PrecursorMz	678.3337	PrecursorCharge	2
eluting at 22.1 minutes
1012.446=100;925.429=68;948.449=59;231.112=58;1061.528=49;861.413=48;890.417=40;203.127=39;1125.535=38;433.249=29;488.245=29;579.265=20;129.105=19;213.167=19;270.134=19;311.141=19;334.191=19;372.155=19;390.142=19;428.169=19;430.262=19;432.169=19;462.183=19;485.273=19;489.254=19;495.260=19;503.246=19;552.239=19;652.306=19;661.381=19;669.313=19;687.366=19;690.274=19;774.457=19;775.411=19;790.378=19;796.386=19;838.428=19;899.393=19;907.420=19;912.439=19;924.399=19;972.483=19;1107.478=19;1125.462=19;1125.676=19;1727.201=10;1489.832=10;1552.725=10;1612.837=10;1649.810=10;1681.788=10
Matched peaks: b2 at 231.11, internal SSQE at 432.17, parent-H2O++ at 669.31, y6-CH4SO at 687.37, y8-H2O at 907.42, y8 at 925.43, y9 at 1012.45, y10 at 1125.54
Interpretation: MVLSSSQESM[+15.9949]IK
Probability: 90%
Alternatives: none
Elemental formula: C55H98N14O21S2 | Theoretical neutral mass: 1354.6472 Da | Intensity explained: 26% | Taxon: Cyprinus carpio | Precursor neutral mass: 1354.653 Da | Stretches of unproven order: M1-V2, S5-K12

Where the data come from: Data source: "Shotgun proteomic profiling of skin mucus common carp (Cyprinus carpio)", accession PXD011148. The sample was taken from Cyprinus carpio. Sample conditions: material: skin mucus; treatment: Ichthyophthirius multifiliis exposure by cohabitation; time: 9 days post-exposure; group: exposed 9 days. The peptides come from proteins digested with trypsin. These spectra were measured on TripleTOF 5600.